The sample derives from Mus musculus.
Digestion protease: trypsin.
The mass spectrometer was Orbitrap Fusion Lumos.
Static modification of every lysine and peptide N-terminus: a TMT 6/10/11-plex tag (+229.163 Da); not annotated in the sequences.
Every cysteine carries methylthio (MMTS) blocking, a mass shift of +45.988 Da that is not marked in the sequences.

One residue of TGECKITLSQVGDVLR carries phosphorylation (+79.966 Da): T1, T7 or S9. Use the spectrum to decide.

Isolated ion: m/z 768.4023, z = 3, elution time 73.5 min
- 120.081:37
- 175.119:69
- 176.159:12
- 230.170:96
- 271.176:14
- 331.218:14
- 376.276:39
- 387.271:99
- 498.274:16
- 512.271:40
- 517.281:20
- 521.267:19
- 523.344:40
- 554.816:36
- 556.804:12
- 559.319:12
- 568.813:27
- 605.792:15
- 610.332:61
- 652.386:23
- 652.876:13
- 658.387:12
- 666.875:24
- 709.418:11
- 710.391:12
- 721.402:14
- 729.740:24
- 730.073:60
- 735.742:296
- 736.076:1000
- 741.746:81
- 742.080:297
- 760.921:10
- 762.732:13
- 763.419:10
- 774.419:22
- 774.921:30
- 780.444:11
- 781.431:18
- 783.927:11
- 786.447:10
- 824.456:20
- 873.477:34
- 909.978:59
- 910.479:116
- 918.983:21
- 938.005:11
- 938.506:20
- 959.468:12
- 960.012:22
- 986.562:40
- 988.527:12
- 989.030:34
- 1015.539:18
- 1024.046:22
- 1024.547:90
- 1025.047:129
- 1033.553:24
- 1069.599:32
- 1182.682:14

Supporting ion data: y8 at 873.477 and y9 at 986.562. Fit: T7, not S9. Looking at b5++ at 512.271, b3 at 517.281 and b6++ at 568.813, the match is with T7, not with T1. The site of modification is T7; the peptide is TGECKIT(+79.97)LSQVGDVLR.

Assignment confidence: 99%
Labelled peaks:
precursor-H3PO4+++ 735.742
b13-H3PO4++ M+1 910.479
y3 387.271
tag ion 230.170
y1 175.119
b7-H3PO4++ 610.332
b13-H3PO4++ 909.978
y9 986.562
b5++ 512.271
y8 873.477
y10-H3PO4 1069.599
b10-H3PO4++ M+1 774.921
b6++ 568.813
b8-H3PO4++ 666.875
b10-H3PO4++ 774.419
y15-H3PO4++ M+1 938.506
b3 517.281
y11-H3PO4 1182.682
y2-NH3 271.176
b1 331.218
precursor-NH3+++ 762.732
y6 658.387
b9-H3PO4++ 710.391
y5 559.319
y15-H3PO4++ 938.005
y7 786.447